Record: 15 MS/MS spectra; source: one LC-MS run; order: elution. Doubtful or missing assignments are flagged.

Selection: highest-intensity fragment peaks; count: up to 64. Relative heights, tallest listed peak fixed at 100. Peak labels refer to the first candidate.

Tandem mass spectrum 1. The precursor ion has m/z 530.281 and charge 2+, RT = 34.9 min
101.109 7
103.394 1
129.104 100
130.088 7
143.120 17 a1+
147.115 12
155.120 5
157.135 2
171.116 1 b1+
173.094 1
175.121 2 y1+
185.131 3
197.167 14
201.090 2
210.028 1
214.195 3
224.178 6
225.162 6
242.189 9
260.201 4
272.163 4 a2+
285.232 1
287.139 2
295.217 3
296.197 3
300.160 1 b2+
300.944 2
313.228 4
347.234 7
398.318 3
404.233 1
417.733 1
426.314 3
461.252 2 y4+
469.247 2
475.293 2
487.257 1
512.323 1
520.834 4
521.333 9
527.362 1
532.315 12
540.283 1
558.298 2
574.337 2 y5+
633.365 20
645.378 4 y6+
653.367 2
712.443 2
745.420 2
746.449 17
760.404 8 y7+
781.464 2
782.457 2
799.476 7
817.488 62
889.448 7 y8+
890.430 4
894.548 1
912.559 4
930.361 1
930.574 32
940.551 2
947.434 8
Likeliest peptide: (+57.02)-IEDALNATR 0.40

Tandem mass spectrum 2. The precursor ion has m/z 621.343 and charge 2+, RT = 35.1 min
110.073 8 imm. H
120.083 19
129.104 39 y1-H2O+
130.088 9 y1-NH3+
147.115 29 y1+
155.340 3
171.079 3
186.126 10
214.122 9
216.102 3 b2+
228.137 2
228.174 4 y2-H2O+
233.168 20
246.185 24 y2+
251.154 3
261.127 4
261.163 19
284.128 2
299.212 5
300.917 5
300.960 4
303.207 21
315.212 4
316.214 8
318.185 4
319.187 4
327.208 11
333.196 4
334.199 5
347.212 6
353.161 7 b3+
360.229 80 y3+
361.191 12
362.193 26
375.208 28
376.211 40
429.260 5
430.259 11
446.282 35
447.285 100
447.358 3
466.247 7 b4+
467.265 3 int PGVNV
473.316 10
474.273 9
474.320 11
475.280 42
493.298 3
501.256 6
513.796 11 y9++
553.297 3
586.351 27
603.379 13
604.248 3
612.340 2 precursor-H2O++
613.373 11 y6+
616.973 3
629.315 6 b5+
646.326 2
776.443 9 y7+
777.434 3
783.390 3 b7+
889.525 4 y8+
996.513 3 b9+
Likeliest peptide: (+57.02)-GTHIYPGVNVK 0.45

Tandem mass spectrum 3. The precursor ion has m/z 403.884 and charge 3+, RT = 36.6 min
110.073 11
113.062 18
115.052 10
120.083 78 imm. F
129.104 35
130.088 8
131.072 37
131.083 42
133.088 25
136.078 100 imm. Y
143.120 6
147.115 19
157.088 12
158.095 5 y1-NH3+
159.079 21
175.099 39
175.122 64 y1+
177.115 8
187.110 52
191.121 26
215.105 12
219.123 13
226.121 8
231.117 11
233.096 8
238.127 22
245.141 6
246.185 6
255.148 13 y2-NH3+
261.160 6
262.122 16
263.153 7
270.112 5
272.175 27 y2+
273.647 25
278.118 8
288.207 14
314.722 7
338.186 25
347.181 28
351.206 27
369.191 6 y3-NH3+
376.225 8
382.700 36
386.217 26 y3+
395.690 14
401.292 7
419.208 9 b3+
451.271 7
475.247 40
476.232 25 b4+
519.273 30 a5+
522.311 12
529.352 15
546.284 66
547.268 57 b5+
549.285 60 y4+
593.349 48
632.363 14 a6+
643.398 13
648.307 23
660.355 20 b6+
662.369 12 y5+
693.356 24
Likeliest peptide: RFDGALYNPR picked at isotope +1 0.99
From protein: Type-2 restriction enzyme (KII88_03930, A0AB35FYT8)
Location: 212-221

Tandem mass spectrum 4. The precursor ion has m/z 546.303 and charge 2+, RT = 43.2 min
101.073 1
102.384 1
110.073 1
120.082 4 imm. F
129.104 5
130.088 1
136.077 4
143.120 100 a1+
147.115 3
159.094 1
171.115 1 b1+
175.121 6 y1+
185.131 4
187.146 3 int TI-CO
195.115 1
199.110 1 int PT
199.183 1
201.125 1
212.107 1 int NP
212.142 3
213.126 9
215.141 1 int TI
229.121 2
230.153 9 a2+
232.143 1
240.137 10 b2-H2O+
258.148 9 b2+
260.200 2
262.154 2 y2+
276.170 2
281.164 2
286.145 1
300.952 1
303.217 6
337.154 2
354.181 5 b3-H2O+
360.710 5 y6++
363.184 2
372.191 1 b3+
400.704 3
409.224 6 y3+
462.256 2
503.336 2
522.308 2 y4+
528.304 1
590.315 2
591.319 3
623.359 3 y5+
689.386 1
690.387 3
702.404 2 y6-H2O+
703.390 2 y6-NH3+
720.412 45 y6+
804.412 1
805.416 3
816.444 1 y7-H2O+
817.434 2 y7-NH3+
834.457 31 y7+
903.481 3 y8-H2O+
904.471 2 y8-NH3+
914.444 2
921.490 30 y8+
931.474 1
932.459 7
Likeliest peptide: (+57.02)-ISNPTIFSR 0.85

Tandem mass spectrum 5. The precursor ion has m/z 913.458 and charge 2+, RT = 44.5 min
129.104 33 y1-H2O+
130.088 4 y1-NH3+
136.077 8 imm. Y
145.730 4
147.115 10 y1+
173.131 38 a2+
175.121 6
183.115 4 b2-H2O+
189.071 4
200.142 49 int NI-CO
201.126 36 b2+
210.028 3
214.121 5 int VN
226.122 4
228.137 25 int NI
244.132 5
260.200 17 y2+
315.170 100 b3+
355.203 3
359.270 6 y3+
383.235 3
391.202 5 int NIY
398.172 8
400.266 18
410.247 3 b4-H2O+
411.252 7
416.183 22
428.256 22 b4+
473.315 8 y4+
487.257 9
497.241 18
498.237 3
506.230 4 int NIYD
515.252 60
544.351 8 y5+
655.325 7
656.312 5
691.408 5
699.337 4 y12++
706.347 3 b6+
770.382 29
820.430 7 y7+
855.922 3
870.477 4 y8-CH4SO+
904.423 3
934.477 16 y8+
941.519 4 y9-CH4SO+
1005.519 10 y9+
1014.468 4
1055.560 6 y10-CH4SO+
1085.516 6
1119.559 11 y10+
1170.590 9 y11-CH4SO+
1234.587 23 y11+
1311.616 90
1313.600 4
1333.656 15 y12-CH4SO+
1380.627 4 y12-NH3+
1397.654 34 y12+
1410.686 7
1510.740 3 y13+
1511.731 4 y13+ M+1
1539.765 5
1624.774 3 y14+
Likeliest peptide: TVNIYDNANEM(+15.99)ANVLK picked at isotope +1 0.99

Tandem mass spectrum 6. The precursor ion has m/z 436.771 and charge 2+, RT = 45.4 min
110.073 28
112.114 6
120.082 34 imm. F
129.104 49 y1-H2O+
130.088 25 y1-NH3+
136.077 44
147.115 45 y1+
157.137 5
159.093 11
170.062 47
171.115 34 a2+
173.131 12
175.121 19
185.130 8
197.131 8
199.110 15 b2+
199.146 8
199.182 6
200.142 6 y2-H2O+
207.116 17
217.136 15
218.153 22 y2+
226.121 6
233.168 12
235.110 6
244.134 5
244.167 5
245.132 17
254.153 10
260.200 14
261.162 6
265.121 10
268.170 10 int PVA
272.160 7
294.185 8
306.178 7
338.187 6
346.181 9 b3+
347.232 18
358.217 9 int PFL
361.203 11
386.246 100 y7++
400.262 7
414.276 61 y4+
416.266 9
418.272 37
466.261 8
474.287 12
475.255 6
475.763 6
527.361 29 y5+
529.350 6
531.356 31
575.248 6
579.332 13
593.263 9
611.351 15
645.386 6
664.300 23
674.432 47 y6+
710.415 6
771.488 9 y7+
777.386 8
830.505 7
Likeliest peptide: TPFLPVAK 0.99
From protein: L-arabinose isomerase (araA, A0AB35G1H1)
Location: 416-423

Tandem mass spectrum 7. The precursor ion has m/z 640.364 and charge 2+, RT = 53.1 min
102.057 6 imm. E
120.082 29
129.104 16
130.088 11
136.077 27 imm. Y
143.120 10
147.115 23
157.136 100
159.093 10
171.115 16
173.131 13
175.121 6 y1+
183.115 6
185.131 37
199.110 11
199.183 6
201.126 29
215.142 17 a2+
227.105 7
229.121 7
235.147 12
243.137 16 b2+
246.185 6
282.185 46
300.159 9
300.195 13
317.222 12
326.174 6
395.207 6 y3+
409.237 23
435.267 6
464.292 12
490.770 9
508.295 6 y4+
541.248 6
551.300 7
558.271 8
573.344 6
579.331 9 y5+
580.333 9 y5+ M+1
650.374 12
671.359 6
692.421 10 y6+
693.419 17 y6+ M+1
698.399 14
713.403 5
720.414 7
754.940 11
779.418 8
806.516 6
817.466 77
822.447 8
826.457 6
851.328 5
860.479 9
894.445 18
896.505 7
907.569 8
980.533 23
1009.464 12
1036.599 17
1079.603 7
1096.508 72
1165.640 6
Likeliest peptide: IEETILAIGYR picked at isotope +2 0.70

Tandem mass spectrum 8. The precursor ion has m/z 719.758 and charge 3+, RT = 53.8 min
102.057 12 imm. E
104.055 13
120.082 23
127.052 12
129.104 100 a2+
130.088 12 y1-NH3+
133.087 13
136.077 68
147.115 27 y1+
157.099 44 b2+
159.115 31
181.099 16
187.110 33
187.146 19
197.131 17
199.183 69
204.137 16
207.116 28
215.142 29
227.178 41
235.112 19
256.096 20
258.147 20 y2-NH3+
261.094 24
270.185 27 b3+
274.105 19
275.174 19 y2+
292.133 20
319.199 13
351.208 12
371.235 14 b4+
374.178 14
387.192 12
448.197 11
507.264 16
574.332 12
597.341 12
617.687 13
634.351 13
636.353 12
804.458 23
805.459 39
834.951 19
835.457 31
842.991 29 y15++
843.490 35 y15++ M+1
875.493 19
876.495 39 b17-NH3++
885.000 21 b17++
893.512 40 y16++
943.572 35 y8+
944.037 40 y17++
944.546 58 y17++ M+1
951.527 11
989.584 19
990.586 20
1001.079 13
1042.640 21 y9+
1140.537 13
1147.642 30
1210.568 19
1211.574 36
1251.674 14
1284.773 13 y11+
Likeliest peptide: GVLTTGTEIEIVGLKEQIQK picked at isotope +1 0.99

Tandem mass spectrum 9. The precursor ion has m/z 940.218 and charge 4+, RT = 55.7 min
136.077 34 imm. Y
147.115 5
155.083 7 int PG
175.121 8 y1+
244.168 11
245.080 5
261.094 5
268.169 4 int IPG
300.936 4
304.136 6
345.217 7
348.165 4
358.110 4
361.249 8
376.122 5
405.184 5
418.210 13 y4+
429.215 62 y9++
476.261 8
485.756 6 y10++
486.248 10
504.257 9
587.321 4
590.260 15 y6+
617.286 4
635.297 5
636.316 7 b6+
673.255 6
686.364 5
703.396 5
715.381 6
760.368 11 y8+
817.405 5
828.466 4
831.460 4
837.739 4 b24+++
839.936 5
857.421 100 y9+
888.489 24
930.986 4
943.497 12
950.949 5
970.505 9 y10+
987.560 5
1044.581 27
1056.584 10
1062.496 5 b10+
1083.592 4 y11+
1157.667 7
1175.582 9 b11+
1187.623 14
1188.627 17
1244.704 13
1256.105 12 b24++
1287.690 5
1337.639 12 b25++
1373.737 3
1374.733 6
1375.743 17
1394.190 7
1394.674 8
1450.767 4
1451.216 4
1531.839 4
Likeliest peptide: AVQEAHPDVDIYTGSLDDGLDKNGYIIPGLGDAGDR picked at isotope +1 0.80 / AVQEAHPDVDIYTGSLDDGLDKN(+0.98)GYIIPGLGDAGDR 0.10
Either deamidation, or the instrument picked a heavier isotope.

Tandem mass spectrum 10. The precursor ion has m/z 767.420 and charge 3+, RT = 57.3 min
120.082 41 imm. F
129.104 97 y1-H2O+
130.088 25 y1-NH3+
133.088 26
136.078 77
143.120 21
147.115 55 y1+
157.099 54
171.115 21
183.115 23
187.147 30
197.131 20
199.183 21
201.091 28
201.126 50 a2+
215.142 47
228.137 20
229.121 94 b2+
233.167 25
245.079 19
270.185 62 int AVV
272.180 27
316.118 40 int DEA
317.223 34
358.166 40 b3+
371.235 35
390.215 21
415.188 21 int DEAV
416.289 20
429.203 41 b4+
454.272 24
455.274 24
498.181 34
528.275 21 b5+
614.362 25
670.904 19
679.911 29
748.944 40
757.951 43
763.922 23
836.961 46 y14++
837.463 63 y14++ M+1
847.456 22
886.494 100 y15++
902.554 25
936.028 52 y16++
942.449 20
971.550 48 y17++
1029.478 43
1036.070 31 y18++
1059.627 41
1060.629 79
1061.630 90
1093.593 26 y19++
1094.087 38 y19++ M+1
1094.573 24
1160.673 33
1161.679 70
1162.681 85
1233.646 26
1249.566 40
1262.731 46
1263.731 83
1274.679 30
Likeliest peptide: LDEAVVFDSLTKDELHQIVK picked at isotope +1 0.90
From protein: ATP-dependent Clp protease ATP-binding subunit (KII88_06655, A0AB35FZZ1)
Location: 714-733

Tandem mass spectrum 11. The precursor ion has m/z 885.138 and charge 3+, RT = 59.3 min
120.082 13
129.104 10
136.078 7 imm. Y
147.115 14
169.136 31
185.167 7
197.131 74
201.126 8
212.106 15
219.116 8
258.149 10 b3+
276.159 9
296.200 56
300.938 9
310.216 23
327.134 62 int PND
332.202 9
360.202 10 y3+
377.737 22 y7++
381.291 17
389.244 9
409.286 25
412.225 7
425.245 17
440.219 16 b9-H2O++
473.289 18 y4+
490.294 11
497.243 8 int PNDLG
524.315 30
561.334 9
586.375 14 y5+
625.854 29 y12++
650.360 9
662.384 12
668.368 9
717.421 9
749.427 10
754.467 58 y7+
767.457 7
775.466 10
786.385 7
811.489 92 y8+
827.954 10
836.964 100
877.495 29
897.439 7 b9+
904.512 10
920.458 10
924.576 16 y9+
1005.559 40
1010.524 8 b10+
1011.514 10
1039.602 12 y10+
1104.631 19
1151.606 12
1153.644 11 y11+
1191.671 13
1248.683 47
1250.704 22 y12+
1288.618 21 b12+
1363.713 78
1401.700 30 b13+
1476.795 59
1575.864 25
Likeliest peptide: SGINMGTVHIYDIPNDLGPALINAR picked at isotope +2 0.99
From protein: DUF2207 domain-containing protein (KII88_09395, A0AB35G2D5)
Location: 295-319

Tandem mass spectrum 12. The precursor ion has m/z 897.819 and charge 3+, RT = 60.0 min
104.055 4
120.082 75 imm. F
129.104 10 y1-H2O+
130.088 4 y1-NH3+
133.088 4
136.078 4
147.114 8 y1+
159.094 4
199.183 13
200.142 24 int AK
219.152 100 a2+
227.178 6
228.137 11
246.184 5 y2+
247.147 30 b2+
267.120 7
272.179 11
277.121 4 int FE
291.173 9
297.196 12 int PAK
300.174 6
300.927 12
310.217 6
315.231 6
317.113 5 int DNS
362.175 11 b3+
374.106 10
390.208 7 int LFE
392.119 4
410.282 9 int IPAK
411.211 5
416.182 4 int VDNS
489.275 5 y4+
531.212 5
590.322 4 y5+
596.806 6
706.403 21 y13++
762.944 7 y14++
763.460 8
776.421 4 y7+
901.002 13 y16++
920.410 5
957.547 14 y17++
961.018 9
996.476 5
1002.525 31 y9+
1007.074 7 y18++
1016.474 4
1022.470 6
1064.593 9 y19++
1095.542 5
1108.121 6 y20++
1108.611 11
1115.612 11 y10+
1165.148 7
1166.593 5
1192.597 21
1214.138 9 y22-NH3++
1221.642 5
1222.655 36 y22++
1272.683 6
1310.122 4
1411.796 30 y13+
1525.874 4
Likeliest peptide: FVDNSDVLFEIPAKLPESVTNEVK picked at isotope +1 0.99

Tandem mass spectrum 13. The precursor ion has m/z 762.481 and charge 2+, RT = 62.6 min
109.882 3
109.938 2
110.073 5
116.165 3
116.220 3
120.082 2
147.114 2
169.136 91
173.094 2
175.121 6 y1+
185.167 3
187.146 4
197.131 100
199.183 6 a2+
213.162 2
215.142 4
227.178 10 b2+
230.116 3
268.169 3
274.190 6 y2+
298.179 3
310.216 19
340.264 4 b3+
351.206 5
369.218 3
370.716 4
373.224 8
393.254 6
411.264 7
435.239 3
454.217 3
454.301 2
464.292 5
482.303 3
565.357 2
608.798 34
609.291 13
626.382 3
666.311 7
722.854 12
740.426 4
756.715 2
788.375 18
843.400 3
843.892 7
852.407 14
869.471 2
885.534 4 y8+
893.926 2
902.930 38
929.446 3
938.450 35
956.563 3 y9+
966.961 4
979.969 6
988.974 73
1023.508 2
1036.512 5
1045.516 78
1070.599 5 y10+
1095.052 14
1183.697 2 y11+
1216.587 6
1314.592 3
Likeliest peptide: LLILNAGNIVLDVR picked at isotope +1 0.40

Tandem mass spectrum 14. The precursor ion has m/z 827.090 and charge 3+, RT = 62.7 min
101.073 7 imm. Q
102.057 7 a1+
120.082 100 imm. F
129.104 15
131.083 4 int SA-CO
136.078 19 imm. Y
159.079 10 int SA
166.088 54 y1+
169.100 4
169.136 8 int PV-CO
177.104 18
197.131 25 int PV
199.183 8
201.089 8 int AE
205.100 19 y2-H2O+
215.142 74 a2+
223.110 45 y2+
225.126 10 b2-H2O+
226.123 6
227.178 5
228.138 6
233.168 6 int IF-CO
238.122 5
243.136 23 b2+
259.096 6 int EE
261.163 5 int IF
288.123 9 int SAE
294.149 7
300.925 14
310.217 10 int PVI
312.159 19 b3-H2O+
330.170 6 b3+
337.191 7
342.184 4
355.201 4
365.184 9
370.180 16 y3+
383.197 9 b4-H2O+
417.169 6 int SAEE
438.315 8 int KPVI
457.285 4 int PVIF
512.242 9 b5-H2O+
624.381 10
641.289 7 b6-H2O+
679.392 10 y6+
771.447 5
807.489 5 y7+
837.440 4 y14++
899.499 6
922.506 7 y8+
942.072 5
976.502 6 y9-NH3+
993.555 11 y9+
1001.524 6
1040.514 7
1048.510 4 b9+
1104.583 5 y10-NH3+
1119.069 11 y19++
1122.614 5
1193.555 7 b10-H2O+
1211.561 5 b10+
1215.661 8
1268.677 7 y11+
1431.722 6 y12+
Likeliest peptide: ELSAEEFNKYFQADKPVIFGF 0.99

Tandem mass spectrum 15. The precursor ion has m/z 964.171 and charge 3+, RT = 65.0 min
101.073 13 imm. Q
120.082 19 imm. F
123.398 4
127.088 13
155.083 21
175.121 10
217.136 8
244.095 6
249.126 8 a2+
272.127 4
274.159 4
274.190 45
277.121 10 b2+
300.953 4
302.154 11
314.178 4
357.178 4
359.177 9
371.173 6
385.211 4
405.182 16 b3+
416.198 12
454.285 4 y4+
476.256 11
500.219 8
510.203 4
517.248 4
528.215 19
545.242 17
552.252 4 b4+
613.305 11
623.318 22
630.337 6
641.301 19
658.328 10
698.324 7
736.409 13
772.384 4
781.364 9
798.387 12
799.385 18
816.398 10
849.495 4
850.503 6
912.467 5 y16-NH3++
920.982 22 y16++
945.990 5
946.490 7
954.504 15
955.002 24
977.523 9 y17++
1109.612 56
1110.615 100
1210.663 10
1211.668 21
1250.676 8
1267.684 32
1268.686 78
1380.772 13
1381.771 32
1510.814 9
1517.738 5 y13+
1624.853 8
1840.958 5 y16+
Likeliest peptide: FEQFAEAILPILNTN(+0.98)GQQWYAHVAK picked at isotope +1 0.25 / FEQFAEAILPILN(+0.98)TNGQQWYAHVAK picked at isotope +1 0.05

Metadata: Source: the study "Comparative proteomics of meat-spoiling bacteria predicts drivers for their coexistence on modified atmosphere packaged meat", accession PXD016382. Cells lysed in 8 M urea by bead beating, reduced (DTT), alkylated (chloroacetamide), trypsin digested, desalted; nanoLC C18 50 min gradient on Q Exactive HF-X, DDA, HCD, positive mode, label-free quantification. Sample conditions: material: bacterial cells; medium: meat simulation medium; time: exponential growth phase. The digesting enzyme was trypsin. Recorded with HCD fragmentation (instrument: Q Exactive HF-X).